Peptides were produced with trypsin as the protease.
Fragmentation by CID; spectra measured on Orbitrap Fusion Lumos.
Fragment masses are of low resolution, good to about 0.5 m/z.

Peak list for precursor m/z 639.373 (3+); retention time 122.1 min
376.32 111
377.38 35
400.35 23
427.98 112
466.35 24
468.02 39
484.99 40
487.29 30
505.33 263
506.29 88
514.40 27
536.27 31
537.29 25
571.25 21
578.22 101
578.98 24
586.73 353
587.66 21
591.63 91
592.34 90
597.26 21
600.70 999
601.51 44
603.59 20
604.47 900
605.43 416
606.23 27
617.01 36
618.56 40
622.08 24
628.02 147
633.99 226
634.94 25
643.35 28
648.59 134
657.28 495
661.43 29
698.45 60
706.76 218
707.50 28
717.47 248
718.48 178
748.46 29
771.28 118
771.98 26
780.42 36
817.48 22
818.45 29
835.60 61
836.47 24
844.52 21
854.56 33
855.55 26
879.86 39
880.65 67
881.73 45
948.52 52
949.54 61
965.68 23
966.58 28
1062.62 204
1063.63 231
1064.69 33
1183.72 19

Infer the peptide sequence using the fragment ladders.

The 3+ precursor at m/z 639.373 corresponds to a neutral mass of 1915.097 Da.

y series, read from the C-terminus, starting from water plus a proton (19.018):
y1 376.32: +357.30 = K(+229.16)
y2 505.33: +129.01 = E
y3 604.47: +99.14 = V
y4 717.47: +113.00 = L/I
y5 854.56: +137.09 = H
Going from the last y ion to the whole peptide (MH+): 1061.54 = unidentified residues

b series, reading in from the N-terminus, initial value a proton (1.007):
b ion 514.40: +513.39 = possibly F + H, or H + M(+15.99), or Q + R, after taking off the terminal +229.16 (order not shown)
b ion 661.43: +147.03 = F
b ion 748.46: +87.03 = S
b ion 835.60: +87.14 = S
b ion 948.52: +112.92 = L/I
b ion 1062.62: +114.10 = N

Together the steps give [gap 513.39]FSSLNHLVEK[TMT6plex], with each open stretch written as its mass. L stands for leucine or isoleucine, which have the same mass.

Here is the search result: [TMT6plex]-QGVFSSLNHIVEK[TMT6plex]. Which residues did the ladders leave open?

[TMT6plex]-QGV accounts for the 513.39 gap (calc. 513.311).
Its calculated mass is 1915.093 Da, and the precursor gives 1915.097.

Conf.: 99%
Ion assignments:
mz,ion
376.32,y1
377.38,y1 isotope
427.98,y5²⁺
484.99,y6²⁺
505.33,y2
506.29,y2 isotope
514.40,b3
591.63,b9-H2O²⁺
600.70,b9²⁺
604.47,y3
605.43,y3 isotope
657.28,b10²⁺
661.43,b4
706.76,b11²⁺
717.47,y4
748.46,b5
771.28,b12²⁺ or y12-H2O²⁺
817.48,b6-H2O
818.45,b6-NH3
835.60,b6
854.56,y5
948.52,b7
1062.62,b8
1063.63,y7-H2O